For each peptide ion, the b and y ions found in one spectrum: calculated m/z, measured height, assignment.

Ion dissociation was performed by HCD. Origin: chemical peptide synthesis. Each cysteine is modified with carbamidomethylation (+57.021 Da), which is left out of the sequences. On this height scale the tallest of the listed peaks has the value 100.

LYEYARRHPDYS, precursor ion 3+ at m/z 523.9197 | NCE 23
(106.050, 4%) [y1]
(269.113, 7%) [y2]
(277.155, 18%) [b2]
(481.193, 4%) [y4]
(545.283, 9%) [b8^2]
(582.781, 11%) [y9^2]
(647.302, 100%) [y10^2]
(651.323, 16%) [b10^2]
(728.834, 56%) [y11^2]
(732.855, 9%) [b11^2]

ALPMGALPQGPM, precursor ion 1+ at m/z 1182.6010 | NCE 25
(304.133, 3%) [y3]
(470.243, 6%) [b5]
(529.244, 100%) [y5]
(541.280, 15%) [b6]
(642.328, 9%) [y6]
(654.364, 18%) [b7]
(751.417, 1%) [b8]
(770.387, 1%) [y8]
(879.476, 4%) [b9]
(936.497, 6%) [b10]
(998.480, 17%) [y10]

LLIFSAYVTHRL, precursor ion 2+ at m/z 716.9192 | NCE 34
(132.102, 3%) [y1]
(227.175, 100%) [b2]
(288.203, 7%) [y2]
(340.259, 18%) [b3]
(394.724, 2%) [y6^2]
(425.262, 9%) [y3]
(430.243, 2%) [y7^2]
(473.759, 8%) [y8^2]
(487.328, 1%) [b4]
(526.310, 22%) [y4]
(547.293, 13%) [y9^2]
(603.835, 7%) [y10^2]
(625.378, 24%) [y5]
(660.377, 3%) [y11^2]
(788.441, 35%) [y6]
(859.478, 33%) [y7]
(946.510, 76%) [y8]
(1093.579, 94%) [y9]
(1206.663, 39%) [y10]
(1319.747, 3%) [y11]

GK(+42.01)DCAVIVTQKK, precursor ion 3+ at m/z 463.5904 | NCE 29
(147.113, 9%) [y1]
(228.134, 29%) [b2]
(252.100, 1%) [b4^2]
(252.661, 4%) [y4^2]
(275.208, 17%) [y2]
(287.618, 5%) [b5^2]
(302.195, 14%) [y5^2]
(337.152, 5%) [b6^2]
(343.161, 12%) [b3]
(358.737, 17%) [y6^2]
(403.266, 10%) [y3]
(408.271, 3%) [y7^2]
(443.790, 4%) [y8^2]
(503.192, 18%) [b4]
(504.314, 69%) [y4]
(523.805, 16%) [y9^2]
(574.229, 52%) [b5]
(581.318, 70%) [y10^2]
(603.382, 97%) [y5]
(673.297, 44%) [b6]
(716.466, 100%) [y6]
(786.381, 9%) [b7]
(815.535, 25%) [y7]
(886.572, 19%) [y8]

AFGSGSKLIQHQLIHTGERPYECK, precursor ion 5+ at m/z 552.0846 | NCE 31
(147.113, 79%) [y1]
(219.113, 96%) [b2]
(276.134, 18%) [b3]
(307.143, 100%) [y2]
(348.655, 11%) [y5^2]
(426.705, 11%) [y6^2]
(570.261, 43%) [y9^2]
(589.958, 50%) [y14^3]
(638.791, 96%) [y10^2]
(670.339, 36%) [y16^3]
(695.333, 79%) [y11^2]
(696.302, 57%) [y5]
(708.034, 39%) [y17^3]
(748.399, 14%) [b8]
(750.732, 25%) [y18^3]
(751.875, 93%) [y12^2]
(798.750, 29%) [y20^3]
(815.904, 54%) [y13^2]
(817.424, 18%) [b22^3]
(884.433, 25%) [y14^2]
(1038.467, 14%) [y8]
(1139.515, 18%) [y9]

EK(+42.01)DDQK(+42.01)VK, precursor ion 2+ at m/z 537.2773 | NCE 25
(147.113, 42%) [y1]
(246.181, 22%) [y2]
(300.155, 12%) [b2]
(415.182, 1%) [b3]
(416.287, 23%) [y3]
(472.756, 10%) [y7^2]
(530.209, 2%) [b4]
(544.345, 15%) [y4]
(658.268, 1%) [b5]
(659.372, 25%) [y5]
(774.399, 100%) [y6]
(828.373, 2%) [b6]
(927.442, 3%) [b7]
(944.505, 2%) [y7]

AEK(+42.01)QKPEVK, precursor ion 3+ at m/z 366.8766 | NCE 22
(147.113, 7%) [y1]
(201.087, 18%) [b2]
(236.642, 8%) [y4^2]
(246.181, 11%) [y2]
(300.689, 3%) [y5^2]
(314.177, 3%) [b5^2]
(364.719, 6%) [y6^2]
(371.193, 6%) [b3]
(427.224, 2%) [b7^2]
(449.771, 100%) [y7^2]
(472.277, 22%) [y4]
(476.759, 2%) [b8^2]
(499.251, 4%) [b4]
(514.293, 46%) [y8^2]
(600.372, 3%) [y5]
(728.430, 1%) [y6]